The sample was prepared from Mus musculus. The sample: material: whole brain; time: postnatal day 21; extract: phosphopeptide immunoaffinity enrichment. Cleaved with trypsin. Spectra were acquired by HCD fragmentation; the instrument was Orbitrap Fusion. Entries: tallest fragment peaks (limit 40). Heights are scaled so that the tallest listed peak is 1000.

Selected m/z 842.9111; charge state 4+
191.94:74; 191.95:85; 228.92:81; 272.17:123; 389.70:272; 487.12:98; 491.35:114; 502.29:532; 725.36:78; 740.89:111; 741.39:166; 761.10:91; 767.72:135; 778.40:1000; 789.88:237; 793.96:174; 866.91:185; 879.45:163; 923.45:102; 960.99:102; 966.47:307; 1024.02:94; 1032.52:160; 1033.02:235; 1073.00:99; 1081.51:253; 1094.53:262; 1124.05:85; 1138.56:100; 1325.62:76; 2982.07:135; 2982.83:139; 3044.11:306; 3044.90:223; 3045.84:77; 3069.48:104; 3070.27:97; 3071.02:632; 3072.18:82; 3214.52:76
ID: (tmtpro)-QS(ph)PPLAGREEEPGLGDSGIQSTPGSGHAPR, 90%
Modified residues: a TMTpro tag on the N-terminus and phosphorylation on S2; Molecular formula: C132[13C]7H224N41[15N]2O52P; Precursor mass error: +1.0 ppm; From protein: Palmitoyltransferase ZDHHC5 (Zdhhc5, Q8VDZ4); Position in protein: 553-582; Organism: Mus musculus; Measured neutral mass: 3367.615 Da; Residues the ladder does not order: Q1-E10, P12-G13, G15-G18, P23-A28, P29-R30
Peak identities:
191.94:74 "?"; 191.95:85 "?"; 228.92:81 "?"; 272.17:123 "y2"; 389.70:272 "y8(2+)"; 487.12:98 "?"; 491.35:114 "?"; 502.29:532 "b2-98"; 725.36:78 "b10(2+)"; 740.89:111 "b11-98(2+)"; 741.39:166 "b11-98(2+) M+1"; 761.10:91 "?"; 767.72:135 "?"; 778.40:1000 "y8"; 789.88:237 "b11(2+)"; 793.96:174 "?"; 866.91:185 "b13(2+)"; 879.45:163 "y9"; 923.45:102 "b14(2+)"; 960.99:102 "?"; 966.47:307 "y10"; 1024.02:94 "?"; 1032.52:160 "b18-98(2+)"; 1033.02:235 "b18-98(2+) M+1"; 1073.00:99 "b18-17(2+)"; 1081.51:253 "b18(2+)"; 1094.53:262 "y11"; 1124.05:85 "?"; 1138.56:100 "?"; 1325.62:76 "?"; 2982.07:135 "?"; 2982.83:139 "?"; 3044.11:306 "?"; 3044.90:223 "?"; 3045.84:77 "?"; 3069.48:104 "?"; 3070.27:97 "?"; 3071.02:632 "?"; 3072.18:82 "?"; 3214.52:76 "?"